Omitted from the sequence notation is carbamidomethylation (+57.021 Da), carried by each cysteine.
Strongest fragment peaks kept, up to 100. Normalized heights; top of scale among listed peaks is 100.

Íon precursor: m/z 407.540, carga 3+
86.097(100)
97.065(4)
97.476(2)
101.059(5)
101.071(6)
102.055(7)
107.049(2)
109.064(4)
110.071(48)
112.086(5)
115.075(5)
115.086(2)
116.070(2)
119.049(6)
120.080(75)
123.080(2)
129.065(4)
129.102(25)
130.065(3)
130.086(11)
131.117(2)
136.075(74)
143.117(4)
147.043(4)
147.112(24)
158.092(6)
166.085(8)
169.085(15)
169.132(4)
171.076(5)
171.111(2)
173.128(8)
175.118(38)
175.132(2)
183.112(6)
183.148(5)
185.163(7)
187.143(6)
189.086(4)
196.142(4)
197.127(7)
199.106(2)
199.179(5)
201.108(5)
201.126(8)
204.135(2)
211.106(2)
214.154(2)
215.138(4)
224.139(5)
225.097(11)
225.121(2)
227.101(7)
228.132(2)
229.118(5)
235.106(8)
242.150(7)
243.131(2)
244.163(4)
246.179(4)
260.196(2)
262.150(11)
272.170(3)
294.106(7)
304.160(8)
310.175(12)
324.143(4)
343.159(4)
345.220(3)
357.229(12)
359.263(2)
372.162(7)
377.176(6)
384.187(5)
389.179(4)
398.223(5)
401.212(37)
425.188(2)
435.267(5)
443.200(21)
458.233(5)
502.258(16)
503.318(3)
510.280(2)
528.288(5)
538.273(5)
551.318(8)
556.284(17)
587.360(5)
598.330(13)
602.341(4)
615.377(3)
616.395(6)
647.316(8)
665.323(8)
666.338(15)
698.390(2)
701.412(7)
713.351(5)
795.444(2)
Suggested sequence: HSFALYTPER (99%)
Monoisotopic mass: 1219.5986 Da | Share of listed intensity explained: 56% | Protein match: Tectonin beta-propeller repeat-containing protein 1 (Tecpr1, Q80VP0) | Location: 684-693
Fragment matches: 86.097 is L/I immonium, 102.055 is E immonium, 110.071 is H immonium, 112.086 is R-17 immonium, 120.080 is F immonium, 136.075 is Y immonium, 158.092 is y(1)-17, 171.111 is int(TP-28), 175.118 is y(1), 199.106 is int(TP), 201.108 is y(3)^2, 225.097 is b(2), 227.101 is int(PE), 235.106 is int(SF), 304.160 is y(2), 372.162 is b(3), 384.187 is y(3)-17, 401.212 is y(3), 425.188 is b(4)-18, 443.200 is b(4), 502.258 is y(4), 528.288 is a(5), 538.273 is b(5)-18, 556.284 is b(5), 647.316 is y(5)-18, 665.323 is y(5)

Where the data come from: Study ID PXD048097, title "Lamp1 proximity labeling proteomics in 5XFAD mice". Sampled organism(s): Mus musculus. Experimental condition: treatment: proximity labeling with Lamp1 bait. The protease here was trypsin. Peptides were fragmented with HCD and the spectra were recorded on Q Exactive.